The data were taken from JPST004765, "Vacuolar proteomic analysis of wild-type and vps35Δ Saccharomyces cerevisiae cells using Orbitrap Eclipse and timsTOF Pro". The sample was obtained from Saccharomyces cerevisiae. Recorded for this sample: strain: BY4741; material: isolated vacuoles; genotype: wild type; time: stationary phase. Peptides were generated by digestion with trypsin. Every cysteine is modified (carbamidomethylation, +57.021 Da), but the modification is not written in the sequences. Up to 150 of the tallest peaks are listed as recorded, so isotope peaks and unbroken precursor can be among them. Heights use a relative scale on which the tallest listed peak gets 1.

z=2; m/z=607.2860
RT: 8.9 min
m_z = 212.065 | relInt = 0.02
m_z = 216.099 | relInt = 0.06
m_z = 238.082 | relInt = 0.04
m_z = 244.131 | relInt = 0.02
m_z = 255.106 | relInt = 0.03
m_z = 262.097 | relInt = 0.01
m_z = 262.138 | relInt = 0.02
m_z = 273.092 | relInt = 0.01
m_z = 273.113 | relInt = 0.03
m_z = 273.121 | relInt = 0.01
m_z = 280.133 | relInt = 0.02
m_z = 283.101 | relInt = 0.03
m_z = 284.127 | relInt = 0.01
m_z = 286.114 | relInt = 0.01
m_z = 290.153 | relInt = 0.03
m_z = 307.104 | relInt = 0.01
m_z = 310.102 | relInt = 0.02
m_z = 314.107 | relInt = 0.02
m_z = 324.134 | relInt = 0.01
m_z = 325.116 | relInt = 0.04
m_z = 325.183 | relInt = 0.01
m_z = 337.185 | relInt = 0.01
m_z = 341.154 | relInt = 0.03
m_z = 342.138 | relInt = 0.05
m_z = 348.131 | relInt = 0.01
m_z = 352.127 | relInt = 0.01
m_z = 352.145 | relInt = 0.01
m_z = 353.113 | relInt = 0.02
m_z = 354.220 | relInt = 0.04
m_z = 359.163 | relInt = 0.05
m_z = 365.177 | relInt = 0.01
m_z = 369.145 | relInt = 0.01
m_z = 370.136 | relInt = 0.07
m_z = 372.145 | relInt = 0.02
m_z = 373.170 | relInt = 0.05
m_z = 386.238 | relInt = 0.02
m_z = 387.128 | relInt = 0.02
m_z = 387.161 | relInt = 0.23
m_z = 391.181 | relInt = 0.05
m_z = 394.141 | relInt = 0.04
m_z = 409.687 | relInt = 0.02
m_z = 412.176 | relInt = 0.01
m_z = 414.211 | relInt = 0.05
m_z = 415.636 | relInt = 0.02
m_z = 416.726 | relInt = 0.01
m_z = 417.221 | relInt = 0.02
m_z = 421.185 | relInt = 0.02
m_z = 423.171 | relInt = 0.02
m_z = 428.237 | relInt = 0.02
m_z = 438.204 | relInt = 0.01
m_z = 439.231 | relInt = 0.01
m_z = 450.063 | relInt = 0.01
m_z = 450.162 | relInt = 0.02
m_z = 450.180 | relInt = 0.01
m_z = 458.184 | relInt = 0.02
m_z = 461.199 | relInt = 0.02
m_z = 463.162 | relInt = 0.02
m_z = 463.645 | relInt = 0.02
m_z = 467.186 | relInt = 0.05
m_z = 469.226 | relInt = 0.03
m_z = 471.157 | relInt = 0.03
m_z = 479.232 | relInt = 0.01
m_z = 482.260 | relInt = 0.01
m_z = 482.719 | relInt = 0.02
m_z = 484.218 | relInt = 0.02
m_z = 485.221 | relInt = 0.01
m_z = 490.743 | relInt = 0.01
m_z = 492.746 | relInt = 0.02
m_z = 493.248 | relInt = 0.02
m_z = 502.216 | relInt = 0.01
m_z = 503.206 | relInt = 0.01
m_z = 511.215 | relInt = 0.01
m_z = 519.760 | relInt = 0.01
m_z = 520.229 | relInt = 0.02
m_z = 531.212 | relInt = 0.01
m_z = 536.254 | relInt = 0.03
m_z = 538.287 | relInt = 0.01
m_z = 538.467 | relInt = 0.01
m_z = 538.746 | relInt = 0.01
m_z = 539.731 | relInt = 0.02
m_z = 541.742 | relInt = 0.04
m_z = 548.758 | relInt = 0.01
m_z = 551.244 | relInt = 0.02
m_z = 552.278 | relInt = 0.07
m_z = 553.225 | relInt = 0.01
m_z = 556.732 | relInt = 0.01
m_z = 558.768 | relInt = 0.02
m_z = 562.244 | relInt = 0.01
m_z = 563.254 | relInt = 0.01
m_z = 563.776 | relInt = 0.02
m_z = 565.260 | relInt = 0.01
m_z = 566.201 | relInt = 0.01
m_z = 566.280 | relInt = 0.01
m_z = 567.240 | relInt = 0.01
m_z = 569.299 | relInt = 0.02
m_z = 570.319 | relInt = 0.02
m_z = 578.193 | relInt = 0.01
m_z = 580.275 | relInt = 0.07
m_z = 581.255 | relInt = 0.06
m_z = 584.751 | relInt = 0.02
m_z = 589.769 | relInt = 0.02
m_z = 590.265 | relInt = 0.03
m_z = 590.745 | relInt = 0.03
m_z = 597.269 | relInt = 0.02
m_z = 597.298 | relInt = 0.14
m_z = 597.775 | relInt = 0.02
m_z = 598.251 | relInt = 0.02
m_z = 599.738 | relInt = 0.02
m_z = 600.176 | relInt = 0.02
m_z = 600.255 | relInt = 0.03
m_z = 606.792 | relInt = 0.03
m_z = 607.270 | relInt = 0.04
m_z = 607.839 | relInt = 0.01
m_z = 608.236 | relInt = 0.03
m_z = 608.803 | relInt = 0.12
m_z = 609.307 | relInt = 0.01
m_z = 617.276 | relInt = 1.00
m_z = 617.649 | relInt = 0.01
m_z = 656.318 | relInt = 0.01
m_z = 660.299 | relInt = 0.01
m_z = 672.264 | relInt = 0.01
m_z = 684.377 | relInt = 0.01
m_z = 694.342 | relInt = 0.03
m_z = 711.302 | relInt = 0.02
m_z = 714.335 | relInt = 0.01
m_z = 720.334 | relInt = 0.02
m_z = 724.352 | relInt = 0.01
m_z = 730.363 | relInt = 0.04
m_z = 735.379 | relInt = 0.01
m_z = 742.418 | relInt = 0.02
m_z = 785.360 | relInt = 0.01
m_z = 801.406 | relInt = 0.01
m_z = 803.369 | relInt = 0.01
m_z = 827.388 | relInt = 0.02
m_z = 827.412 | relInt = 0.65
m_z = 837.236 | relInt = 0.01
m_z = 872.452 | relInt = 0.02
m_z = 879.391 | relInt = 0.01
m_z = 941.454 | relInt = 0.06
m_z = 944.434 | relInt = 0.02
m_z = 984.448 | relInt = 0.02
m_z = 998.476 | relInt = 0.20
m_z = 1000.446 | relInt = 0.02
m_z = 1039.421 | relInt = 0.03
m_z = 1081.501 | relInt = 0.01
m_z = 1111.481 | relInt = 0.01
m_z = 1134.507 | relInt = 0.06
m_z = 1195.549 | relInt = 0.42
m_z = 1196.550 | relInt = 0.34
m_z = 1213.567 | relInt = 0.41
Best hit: TNGNPIPEEDK, probability 0.99
Modifications: none | Molecular formula: C50H80N14O21 | Monoisotopic mass: 1212.5622 Da | Mass error: -4.0 ppm | Matched intensity: 53% | Bond coverage: 8 of 10 | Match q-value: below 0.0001 | Protein match: Target of rapamycin complex 1 subunit KOG1 (KOG1, P38873) | Protein positions: 49-59 | Protein's organism: Saccharomyces cerevisiae | Order taken from the database: T1-N2, D10-K11
Peak identities:
mz,ion
216.099,b2+
244.131,y2-H2O+
255.106,b3-H2O+
262.138,y2+
273.121,b3+
286.114,internal NGN
369.145,b4-H2O+
370.136,b4-NH3+
373.170,y3-H2O+
387.161,b4+
391.181,y3+
414.211,y7++
467.186,b5-NH3+
469.226,internal IPEE
484.218,b5+
485.221,b5+ M+1
490.743,y9-H2O++
502.216,y4-H2O+
503.206,y4-NH3+
520.229,y4+
566.280,internal PIPEE
569.299,a6+
580.275,b6-NH3+
597.298,b6+
600.255,y5-NH3+
617.276,y5+
694.342,b7+
730.363,y6+
827.412,y7+
941.454,y8+
998.476,y9+
1213.567,precursor+